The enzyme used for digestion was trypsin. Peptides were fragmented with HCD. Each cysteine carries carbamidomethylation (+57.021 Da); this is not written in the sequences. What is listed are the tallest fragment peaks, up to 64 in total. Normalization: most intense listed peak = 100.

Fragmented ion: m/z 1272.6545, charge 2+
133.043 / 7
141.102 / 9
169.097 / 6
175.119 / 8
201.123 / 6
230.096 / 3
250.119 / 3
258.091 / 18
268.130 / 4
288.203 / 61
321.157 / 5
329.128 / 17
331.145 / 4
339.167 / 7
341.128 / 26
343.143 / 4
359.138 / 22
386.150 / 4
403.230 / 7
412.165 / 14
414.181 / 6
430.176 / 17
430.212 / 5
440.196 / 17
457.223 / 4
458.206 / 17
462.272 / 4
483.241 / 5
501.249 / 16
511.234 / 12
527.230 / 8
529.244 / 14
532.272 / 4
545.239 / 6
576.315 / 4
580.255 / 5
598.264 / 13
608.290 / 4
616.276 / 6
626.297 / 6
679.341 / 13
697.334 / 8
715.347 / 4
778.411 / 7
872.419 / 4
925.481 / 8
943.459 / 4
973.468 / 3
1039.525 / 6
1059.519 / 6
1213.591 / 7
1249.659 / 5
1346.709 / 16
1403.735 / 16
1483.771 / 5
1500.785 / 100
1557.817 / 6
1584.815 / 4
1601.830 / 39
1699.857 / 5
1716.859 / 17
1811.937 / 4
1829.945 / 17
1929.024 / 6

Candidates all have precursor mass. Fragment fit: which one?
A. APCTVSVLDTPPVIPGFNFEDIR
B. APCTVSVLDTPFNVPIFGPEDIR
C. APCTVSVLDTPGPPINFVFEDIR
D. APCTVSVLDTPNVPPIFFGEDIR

Choose C, APCTVSVLDTPGPPINFVFEDIR.

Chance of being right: 90%
Peak annotations: Imm-C(cam) = 133.043, a2 = 141.102, b2 = 169.097, y1 = 175.119, int. TV = 201.123, int. PC-CO = 230.096, int. PC = 258.091, y2 = 288.203, b3 = 329.128, int. PCT-H2O = 341.128, int. PCT = 359.138, y3 = 403.230, b4-H2O = 412.165, b4 = 430.176, int. PCTV = 458.206, int. PGPPI = 462.272, a5 = 501.249, b5-H2O = 511.234, b5 = 529.244, y4 = 532.272, int. PCTVS = 545.239, int. PGPPIN = 576.315, b6-H2O = 598.264, b6 = 616.276, y5 = 679.341, b7-H2O = 697.334, b7 = 715.347, y6 = 778.411, y7 = 925.481, b9 = 943.459, y8 = 1039.525, y10 = 1249.659, y11 = 1346.709, y12 = 1403.735, y13-NH3 = 1483.771, y13 = 1500.785, y14-NH3 = 1584.815, y14 = 1601.830, y15 = 1716.859, y16-H2O = 1811.937, y16 = 1829.945, y17 = 1929.024